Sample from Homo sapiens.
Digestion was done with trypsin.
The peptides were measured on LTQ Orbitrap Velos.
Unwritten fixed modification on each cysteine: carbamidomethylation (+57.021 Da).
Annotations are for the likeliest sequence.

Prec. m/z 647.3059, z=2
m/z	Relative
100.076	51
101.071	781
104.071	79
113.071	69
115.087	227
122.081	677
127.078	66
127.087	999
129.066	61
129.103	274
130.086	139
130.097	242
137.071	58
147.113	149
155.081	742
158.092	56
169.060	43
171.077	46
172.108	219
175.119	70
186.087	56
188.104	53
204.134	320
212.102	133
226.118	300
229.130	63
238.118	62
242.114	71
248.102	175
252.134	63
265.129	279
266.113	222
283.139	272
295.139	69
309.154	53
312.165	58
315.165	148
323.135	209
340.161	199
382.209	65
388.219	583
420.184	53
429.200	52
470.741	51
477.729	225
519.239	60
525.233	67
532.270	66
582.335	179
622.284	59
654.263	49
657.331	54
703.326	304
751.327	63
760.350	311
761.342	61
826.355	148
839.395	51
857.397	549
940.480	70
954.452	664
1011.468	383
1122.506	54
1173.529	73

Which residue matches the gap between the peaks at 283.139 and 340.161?
The separation is 57.022, consistent with glycine (G) at residue mass 57.021.

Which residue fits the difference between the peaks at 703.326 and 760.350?
The spacing comes out at 57.024. That corresponds to glycine (G), residue mass 57.021.

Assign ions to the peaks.
147.113: y1+ +K, 204.134: y2+ +G, 519.239: y5+ +GEE, 703.326: y7+ +PS, 760.350: y8+ +G, 857.397: y9+ +P, 429.200: y9++, 954.452: y10+ +P, 477.729: y10++, 1011.468: y11+ +G, 155.081: b2+ +GP, 283.139: b3+ +Q, 340.161: b4+ +G, 129.103: y1-H2O+, 130.086: y1-NH3+, 315.165: y3-H2O+, 839.395: y9-H2O+, 1122.506: y12-NH3+, 137.071: b2-H2O+, 265.129: b3-H2O+, 266.113: b3-NH3+, 323.135: b4-NH3+, 420.184: b5-NH3+, 127.087: a2+, 312.165: a4+, 158.092: internal QG-CO, 186.087: internal QG, 226.118: internal PQ, 242.114: internal GPS, 252.134: internal GPP, 309.154: internal GPPG, 525.233: internal PGPSGE, 101.071: imm(Q)

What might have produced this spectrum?
* GPQGPPGPSGEEGK 99%

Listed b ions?
b2, b3 and b4.

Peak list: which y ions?
y1, y2, y5, y7, y8, y9, y10 and y11.

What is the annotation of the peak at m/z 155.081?
Identity of m/z 155.081: b2+ - the first 2 residues (GP), charge 1+.